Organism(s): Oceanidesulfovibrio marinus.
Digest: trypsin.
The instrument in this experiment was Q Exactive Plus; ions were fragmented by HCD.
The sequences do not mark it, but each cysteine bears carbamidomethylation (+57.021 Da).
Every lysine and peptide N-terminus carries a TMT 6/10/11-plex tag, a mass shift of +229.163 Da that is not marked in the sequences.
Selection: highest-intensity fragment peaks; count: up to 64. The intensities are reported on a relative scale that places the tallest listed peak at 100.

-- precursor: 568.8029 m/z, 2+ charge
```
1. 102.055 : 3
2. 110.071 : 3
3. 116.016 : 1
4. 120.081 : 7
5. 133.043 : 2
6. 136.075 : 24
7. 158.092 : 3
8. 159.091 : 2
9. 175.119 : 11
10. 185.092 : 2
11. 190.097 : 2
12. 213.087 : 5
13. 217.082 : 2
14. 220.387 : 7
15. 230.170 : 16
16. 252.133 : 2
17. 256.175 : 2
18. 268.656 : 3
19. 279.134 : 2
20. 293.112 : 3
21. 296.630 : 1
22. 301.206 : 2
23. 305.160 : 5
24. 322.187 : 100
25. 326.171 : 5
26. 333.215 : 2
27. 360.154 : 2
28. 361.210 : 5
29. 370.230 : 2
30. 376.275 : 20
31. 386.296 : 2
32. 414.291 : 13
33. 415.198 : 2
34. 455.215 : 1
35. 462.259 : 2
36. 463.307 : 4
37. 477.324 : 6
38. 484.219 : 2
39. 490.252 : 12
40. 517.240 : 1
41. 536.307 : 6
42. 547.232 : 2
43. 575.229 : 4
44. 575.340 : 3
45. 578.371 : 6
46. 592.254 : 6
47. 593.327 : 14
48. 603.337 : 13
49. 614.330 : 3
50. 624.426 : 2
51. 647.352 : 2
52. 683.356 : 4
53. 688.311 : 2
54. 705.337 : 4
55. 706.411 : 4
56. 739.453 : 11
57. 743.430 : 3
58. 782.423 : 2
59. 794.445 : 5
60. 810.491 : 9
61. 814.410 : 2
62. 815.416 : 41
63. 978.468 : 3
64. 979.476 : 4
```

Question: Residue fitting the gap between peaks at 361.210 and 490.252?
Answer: The gap amounts to 129.042; the matching residue is glutamate (E) at residue mass 129.043.

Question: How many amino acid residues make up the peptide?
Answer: It contains 7 residues.

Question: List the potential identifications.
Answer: MELPDFR
Confidence: 85%
Next best: something unlisted - 15%

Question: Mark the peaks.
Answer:
E immonium 102.055
F immonium 120.081
y1-NH3 158.092
y1 175.119
int(PD-CO) 185.092
int(PD) 213.087
whole tag 230.170
y2-NH3 305.160
y2 322.187
int(LPD) 326.171
a1 333.215
int(PDF) 360.154
b1 361.210
int(ELPD) 455.215
a2 462.259
b2 490.252
y4-NH3 517.240
a3 575.340
b3 603.337
y5 647.352
b5 815.416

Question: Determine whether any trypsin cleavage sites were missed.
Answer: Missed cleavages: none.